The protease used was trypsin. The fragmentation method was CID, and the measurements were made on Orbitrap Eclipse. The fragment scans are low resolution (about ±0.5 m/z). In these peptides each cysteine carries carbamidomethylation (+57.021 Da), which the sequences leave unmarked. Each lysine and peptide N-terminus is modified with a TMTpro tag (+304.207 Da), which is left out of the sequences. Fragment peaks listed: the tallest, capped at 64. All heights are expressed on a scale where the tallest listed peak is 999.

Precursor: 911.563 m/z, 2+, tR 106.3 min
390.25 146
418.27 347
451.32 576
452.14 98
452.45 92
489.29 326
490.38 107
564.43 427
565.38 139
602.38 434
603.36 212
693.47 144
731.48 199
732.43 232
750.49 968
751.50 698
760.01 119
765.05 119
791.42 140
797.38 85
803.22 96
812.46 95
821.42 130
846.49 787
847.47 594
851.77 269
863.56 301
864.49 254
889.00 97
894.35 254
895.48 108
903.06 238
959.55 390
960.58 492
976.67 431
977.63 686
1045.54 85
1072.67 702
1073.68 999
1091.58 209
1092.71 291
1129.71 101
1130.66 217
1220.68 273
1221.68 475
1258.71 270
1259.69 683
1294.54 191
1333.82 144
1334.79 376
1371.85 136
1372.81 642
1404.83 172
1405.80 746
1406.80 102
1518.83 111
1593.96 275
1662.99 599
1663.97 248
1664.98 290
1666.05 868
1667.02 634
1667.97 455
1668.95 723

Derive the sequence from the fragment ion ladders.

The precursor appears at m/z 911.563 with charge 2+; its neutral mass is 1821.111 Da.

y series, reading in from the C-terminus, initial value water plus a proton (19.018):
y1 451.32: +432.30 = K(+304.21)
y2 564.43: +113.11 = L/I
y3 693.47: +129.04 = E
y4 750.49: +57.02 = G
y5 863.56: +113.07 = L/I
y6 976.67: +113.11 = L/I
y7 1091.58: +114.91 = D
y8 1220.68: +129.10 = E
y9 1333.82: +113.14 = L/I
y10 1404.83: +71.01 = A
Intact peptide (MH+) less the final y ion: 417.29 = L/I with the terminal +304.21

b-ion series, N-terminus onward, starting at 1.007 (a proton):
b1 418.27: +417.26 = L/I with the terminal +304.21
b2 489.29: +71.02 = A
b3 602.38: +113.09 = L/I
b4 731.48: +129.10 = E
b5 846.49: +115.01 = D
b6 959.55: +113.06 = L/I
b7 1072.67: +113.12 = L/I
b8 1129.71: +57.04 = G
b9 1258.71: +129.00 = E
b10 1371.85: +113.14 = L/I
Last b ion to MH+ minus water: 432.26 = K(+304.21)

Record: peptide LAIEDLIGELK, matched; mass 1821.111 Da, calculated. The masses do not tell L from I, so that choice is not read from the ladders.

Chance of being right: 99%
Identified fragments: 390.25 [a1] | 418.27 [b1] | 451.32 [y1] | 452.14 [y1 isotope] | 489.29 [b2] | 490.38 [b2 isotope] | 564.43 [y2] | 565.38 [y2 isotope] | 602.38 [b3] | 603.36 [b3 isotope] | 693.47 [y3] | 731.48 [b4] | 732.43 [y4-H2O] | 750.49 [y4] | 846.49 [b5] | 863.56 [y5] | 959.55 [b6] | 976.67 [y6] | 1072.67 [b7] | 1091.58 [y7] | 1129.71 [b8] | 1220.68 [y8] | 1258.71 [b9] | 1333.82 [y9] | 1371.85 [b10] | 1404.83 [y10]